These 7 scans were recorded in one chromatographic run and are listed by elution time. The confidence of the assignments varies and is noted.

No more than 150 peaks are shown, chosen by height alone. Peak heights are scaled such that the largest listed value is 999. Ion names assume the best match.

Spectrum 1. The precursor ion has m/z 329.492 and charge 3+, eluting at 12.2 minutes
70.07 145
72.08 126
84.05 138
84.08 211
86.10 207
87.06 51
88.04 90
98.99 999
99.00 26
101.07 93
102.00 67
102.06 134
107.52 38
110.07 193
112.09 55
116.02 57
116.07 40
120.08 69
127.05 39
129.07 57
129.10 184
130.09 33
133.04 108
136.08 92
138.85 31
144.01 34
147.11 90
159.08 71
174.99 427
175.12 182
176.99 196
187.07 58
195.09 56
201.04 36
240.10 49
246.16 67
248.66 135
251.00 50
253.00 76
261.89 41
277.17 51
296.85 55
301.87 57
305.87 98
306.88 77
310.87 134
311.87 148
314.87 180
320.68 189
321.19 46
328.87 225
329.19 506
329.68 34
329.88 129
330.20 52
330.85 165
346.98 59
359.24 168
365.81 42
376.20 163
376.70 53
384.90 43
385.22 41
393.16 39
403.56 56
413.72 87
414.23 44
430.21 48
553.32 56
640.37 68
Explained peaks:
- 84.05: E-H2O immonium
- 86.10: L/I immonium
- 102.06: E immonium
- 110.07: H immonium
- 112.09: R-NH3 immonium
- 133.04: a1
- 175.12: y1
- 246.16: y2
- 248.66: y4 2+
- 277.17: y5 2+
- 320.68: y6 2+
- 359.24: y3
- 376.20: y7-H2O 2+
- 376.70: y7-NH3 2+
- 413.72: y8 2+
- 553.32: y5
- 640.37: y6
Proposed peptide: C(+57.02)GESGHLAR
Probability correct: 99%
Modified residues: carbamidomethylation on C1 | Protein: CCHC-type zinc finger nucleic acid binding protein (CNBP, P62633) | Protein positions: 161-169 | Order taken from the database: G2-E3

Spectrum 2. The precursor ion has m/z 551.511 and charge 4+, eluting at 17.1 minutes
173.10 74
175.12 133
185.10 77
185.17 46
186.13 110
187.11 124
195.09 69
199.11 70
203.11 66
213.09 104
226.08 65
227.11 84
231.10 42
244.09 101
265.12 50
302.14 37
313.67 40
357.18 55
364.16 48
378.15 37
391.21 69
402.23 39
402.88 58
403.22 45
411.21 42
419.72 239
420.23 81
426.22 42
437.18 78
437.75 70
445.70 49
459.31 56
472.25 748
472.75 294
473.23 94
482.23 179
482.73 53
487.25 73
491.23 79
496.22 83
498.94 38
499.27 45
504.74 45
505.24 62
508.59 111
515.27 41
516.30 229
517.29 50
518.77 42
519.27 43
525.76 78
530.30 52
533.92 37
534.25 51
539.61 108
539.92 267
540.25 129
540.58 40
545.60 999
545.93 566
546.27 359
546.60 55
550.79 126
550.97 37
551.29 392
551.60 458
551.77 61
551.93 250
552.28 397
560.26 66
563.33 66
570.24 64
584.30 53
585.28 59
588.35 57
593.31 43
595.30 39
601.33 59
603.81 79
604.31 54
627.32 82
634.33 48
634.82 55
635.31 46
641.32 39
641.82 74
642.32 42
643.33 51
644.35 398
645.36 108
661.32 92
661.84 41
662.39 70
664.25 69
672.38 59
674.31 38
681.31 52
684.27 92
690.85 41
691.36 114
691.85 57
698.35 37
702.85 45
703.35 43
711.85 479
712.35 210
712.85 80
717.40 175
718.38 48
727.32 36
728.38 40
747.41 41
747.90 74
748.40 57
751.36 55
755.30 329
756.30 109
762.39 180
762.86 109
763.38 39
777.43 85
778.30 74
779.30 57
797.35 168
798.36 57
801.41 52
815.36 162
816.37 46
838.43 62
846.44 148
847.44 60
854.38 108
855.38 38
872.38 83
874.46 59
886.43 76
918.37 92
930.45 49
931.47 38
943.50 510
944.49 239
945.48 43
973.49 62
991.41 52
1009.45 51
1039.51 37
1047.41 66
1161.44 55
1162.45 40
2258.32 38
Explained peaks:
- 175.12: y1
- 378.15: b7 2+
- 459.31: y4
- 472.25: y8 2+
- 472.75: y8 2+ iso1
- 588.35: y5
- 634.33: y11-H2O 2+
- 634.82: y11-NH3 2+
- 643.33: y11 2+
- 684.27: b6
- 717.40: y6
- 755.30: b7
- 846.44: y7
- 847.44: y7 iso1
- 918.37: b8
- 943.50: y8
- 944.49: y8 iso1
- 1047.41: b9
Proposed peptide: SSEHENAYENVPEEEGKVR
Probability correct: 99%
Modified residues: none | Protein: PDZK1-interacting protein 1 (PDZK1IP1, Q13113) | Protein positions: 92-110 | Order taken from the database: S1-N6, N10-V11, G16-V18

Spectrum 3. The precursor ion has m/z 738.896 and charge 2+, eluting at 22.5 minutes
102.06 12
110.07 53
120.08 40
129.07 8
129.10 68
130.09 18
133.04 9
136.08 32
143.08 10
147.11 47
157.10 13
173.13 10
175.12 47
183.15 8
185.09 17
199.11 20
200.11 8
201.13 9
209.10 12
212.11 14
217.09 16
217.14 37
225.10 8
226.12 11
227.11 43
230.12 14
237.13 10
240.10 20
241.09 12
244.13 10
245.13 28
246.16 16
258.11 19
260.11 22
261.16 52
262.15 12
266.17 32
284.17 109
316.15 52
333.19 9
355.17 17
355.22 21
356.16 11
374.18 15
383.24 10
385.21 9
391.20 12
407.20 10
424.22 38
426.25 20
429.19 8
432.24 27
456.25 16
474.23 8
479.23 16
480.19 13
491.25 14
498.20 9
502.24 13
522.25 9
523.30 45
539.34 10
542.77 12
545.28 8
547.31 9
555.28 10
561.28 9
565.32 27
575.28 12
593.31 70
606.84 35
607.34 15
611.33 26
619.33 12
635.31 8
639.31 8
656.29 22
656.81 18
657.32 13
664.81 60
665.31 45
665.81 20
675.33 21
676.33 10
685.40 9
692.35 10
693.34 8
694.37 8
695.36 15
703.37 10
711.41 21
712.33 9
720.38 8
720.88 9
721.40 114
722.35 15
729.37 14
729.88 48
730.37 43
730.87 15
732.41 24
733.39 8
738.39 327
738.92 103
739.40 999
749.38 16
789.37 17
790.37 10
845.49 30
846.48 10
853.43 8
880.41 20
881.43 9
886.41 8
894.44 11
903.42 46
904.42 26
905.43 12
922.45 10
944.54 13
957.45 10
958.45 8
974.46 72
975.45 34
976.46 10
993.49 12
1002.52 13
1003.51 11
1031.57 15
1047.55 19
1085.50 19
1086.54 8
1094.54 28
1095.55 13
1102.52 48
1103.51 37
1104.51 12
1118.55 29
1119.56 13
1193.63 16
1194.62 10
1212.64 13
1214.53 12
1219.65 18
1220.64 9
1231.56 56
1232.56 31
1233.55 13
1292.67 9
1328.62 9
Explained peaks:
- 110.07: H immonium
- 129.10: y1-H2O
- 130.09: y1-NH3
- 147.11: y1
- 157.10: a2
- 185.09: b2
- 383.24: b4
- 555.28: y5
- 675.33: y6-NH3
- 676.33: y6-NH3 iso1
- 692.35: y6
- 695.36: y13 2+
- 729.88: parent-H2O 2+
- 730.37: parent-NH3 2+
- 730.87: parent-NH3 2+ iso1
- 749.38: y7
- 880.41: y8
- 993.49: y9
- 1094.54: y10
- 1095.55: y10 iso1
- 1118.55: b11-H2O
- 1119.56: b11-H2O iso1
- 1193.63: y11
- 1292.67: y12
Proposed peptide: SPVVTIMGHVDHGK
Probability correct: 75%
Runners-up: QESTSVLLQQSEK 5%
More than one sequence is compatible with the scan.

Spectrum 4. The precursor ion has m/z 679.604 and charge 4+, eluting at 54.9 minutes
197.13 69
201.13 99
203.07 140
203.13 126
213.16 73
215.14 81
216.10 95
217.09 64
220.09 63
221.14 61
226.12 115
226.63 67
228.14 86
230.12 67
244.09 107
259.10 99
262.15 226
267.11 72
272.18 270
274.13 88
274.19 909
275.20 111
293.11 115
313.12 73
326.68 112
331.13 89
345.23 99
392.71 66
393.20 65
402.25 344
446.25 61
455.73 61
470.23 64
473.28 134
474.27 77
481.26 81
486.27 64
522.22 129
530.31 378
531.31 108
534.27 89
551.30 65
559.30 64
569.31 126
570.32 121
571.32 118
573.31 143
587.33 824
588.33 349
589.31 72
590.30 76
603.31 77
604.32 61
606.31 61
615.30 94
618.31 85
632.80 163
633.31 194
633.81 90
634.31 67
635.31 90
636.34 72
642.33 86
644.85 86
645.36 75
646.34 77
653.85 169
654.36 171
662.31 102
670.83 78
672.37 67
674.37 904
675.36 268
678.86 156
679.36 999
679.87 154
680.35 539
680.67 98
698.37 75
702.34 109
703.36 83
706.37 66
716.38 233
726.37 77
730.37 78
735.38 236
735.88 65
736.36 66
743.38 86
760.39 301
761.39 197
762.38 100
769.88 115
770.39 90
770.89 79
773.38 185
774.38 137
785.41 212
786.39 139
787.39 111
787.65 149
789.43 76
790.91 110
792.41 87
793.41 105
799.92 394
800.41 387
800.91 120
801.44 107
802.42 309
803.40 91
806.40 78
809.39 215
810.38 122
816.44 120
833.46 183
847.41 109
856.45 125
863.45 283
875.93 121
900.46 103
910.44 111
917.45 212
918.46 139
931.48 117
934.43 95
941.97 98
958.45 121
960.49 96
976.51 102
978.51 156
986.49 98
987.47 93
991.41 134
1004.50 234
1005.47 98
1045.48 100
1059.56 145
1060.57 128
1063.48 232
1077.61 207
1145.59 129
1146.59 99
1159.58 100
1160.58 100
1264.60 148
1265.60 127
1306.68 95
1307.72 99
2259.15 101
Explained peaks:
- 228.14: int. GGL
- 230.12: int. TGA
- 259.10: b2
- 331.13: int. SDQ
- 345.23: y3
- 392.71: y9-H2O 2+
- 393.20: y9-NH3 2+
- 402.25: y4
- 473.28: y5
- 481.26: b8-NH3 2+
- 530.31: y6
- 531.31: y6 iso1
- 587.33: y7
- 615.30: y13-NH3 2+
- 644.85: b12-H2O 2+
- 653.85: b12 2+
- 654.36: b12 2+ iso1
- 674.37: y8
- 675.36: y8 iso1
- 726.37: b13-H2O 2+
- 735.38: b13 2+
- 785.41: y9-NH3
- 790.91: b14-H2O 2+
- 799.92: b14 2+
- 800.41: b14 2+ iso1
- 800.91: b14 2+ iso2
- 802.42: y9
- 856.45: b15 2+
- 917.45: y10
- 978.51: b8
- 987.47: y11-NH3
- 1004.50: y11
- 1077.61: b9
- 1306.68: b12
Proposed peptide: EEIHKDLLVTGAYEISDQSGGAGGLR
Probability correct: 99%
Modified residues: none | Protein: Transmembrane emp24 domain-containing protein 10 (TMED10, P49755) | Protein positions: 46-71 | Order taken from the database: I3-L8, T10-A12, G24-R26

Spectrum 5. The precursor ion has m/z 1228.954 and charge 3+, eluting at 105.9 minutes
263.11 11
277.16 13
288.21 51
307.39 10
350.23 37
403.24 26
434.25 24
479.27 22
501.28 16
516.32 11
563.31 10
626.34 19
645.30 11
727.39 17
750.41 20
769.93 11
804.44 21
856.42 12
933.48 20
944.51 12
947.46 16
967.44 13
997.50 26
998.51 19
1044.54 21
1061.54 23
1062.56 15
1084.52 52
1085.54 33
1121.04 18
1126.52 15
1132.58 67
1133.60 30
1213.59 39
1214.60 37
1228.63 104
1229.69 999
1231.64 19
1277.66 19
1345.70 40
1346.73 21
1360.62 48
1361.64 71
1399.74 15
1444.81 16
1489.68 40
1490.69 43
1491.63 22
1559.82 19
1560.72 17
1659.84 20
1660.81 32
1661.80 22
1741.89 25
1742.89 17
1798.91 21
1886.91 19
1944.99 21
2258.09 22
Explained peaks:
- 350.23: b3
- 434.25: y4
- 479.27: b4
- 626.34: b5
- 727.39: b6
- 804.44: y7
- 856.42: b7
- 933.48: y8
- 1061.54: y9
- 1121.04: b20 2+
- 1132.58: y10
- 1133.60: y10 iso1
- 1231.64: y11
- 1345.70: y12
- 1741.89: b15
- 1742.89: b15 iso1
- 1798.91: b16
- 1886.91: y17
Proposed peptide: VHIEFTEGEDKITLEGPTEDVNVAQEQIEGMVK
Probability correct: 90%
Modified residues: none | Protein: Vigilin (HDLBP, Q00341) | Protein positions: 397-429 | Order taken from the database: V1-I3, G8-E15, P17-D20, Q27-E29, G30-K33

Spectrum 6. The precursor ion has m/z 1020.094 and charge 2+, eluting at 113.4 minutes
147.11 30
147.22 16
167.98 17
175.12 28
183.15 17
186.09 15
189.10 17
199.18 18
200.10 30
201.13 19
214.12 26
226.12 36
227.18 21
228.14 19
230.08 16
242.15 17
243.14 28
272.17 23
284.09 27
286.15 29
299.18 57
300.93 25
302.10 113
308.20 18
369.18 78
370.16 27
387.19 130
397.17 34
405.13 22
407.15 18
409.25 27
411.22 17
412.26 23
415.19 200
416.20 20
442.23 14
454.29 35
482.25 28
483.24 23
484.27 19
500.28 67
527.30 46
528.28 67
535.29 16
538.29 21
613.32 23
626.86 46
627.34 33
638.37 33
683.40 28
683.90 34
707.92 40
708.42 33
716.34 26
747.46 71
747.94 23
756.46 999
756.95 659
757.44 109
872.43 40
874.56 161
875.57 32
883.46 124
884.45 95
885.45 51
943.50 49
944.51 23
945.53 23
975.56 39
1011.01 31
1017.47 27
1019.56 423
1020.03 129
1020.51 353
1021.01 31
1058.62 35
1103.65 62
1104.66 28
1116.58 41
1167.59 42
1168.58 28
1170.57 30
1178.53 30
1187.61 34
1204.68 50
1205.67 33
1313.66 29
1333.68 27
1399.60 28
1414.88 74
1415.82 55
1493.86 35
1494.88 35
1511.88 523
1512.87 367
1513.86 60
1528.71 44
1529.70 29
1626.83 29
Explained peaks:
- 147.11: y1
- 199.18: int. II-CO
- 227.18: int. II
- 284.09: b3-H2O
- 286.15: int. GDI
- 302.10: b3
- 308.20: int. IPP
- 387.19: a4
- 397.17: b4-H2O
- 409.25: int. PPLT
- 415.19: b4
- 454.29: y4
- 500.28: a5
- 528.28: b5
- 707.92: y14 2+
- 747.46: y15-H2O 2+
- 747.94: y15-NH3 2+
- 756.46: y15 2+
- 874.56: y8
- 875.57: y8 iso1
- 1103.65: y11
- 1414.88: y14
- 1493.86: y15-H2O
- 1494.88: y15-H2O iso1
- 1511.88: y15
- 1512.87: y15 iso1
Proposed peptide: EGDIIPPLTGATPPLIGHLK
Probability correct: 90%
Modified residues: none | Protein: TP53-binding protein 1 (TP53BP1, Q12888) | Protein positions: 911-930 | Order taken from the database: E1-D3, P7-T9, G10-T12, P13-I16, G17-L19

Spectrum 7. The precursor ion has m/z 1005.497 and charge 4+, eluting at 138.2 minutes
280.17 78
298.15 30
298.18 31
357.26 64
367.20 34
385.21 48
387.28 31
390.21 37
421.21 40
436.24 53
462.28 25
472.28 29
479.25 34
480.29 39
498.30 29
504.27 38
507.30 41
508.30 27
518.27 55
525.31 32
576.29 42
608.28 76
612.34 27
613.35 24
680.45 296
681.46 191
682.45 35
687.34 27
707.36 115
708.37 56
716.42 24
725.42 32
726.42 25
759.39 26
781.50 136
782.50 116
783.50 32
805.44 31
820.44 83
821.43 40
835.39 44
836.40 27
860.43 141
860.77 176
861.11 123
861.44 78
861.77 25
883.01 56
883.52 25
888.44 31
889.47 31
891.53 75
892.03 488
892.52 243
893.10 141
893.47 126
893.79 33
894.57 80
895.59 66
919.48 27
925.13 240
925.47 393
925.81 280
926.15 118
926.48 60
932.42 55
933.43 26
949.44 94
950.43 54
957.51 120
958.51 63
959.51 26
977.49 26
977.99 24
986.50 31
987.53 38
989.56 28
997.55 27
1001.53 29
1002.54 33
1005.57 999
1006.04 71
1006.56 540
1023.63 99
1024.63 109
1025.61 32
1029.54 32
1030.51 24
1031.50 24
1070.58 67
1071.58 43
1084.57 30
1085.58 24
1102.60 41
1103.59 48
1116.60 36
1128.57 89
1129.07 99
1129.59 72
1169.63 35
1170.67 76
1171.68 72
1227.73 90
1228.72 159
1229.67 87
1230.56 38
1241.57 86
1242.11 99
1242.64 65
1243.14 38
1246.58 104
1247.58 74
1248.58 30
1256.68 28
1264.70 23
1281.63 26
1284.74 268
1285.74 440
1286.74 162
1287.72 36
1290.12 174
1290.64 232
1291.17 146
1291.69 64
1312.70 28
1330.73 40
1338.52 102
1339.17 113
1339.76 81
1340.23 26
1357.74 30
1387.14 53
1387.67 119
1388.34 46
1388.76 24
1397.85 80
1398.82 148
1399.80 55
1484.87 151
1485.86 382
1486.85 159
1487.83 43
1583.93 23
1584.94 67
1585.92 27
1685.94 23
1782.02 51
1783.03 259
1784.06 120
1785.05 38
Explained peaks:
- 390.21: b3
- 436.24: y3
- 479.25: y8 2+
- 576.29: b4
- 608.28: y5
- 707.36: y6
- 820.44: y7
- 821.43: y7 iso1
- 835.39: b6
- 836.40: b6 iso1
- 860.43: y22 3+
- 860.77: y22 3+ iso1
- 861.11: y22 3+ iso2
- 861.44: y22 3+ iso3
- 925.13: y24 3+
- 932.42: b7-NH3
- 933.43: b7-NH3 iso1
- 949.44: b7
- 957.51: y8
- 958.51: y8 iso1
- 959.51: y8 iso2
- 1070.58: y9
- 1071.58: y9 iso1
- 1128.57: y19 2+
- 1129.07: y19 2+ iso1
- 1169.63: y10
- 1246.58: b10
- 1247.58: b10 iso1
- 1248.58: b10 iso2
- 1256.68: y11
- 1281.63: y22-NH3 2+
- 1290.12: y22 2+
- 1357.74: y12
Proposed peptide: FLEWMQNPEAPPPPEPTWEEQQTSVLHLVGDNFR
Probability correct: 90%
Modified residues: none | Protein: Protein disulfide-isomerase A5 (PDIA5, Q14554) | Protein positions: 375-408 | Order taken from the database: F1-E3, M5-Q6, P8-A10, P13-E15, P16-Q22, G30-D31, N32-R34

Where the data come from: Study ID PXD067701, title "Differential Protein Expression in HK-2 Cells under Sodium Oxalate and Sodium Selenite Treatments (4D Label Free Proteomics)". Sample origin: Homo sapiens. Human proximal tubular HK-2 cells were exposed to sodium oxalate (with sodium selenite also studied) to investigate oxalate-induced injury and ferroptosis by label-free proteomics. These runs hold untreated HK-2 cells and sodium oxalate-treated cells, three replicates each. The sample: strain: HK-2; material: cells. The peptides come from proteins digested with trypsin. MS/MS on Q Exactive, fragmentation by HCD.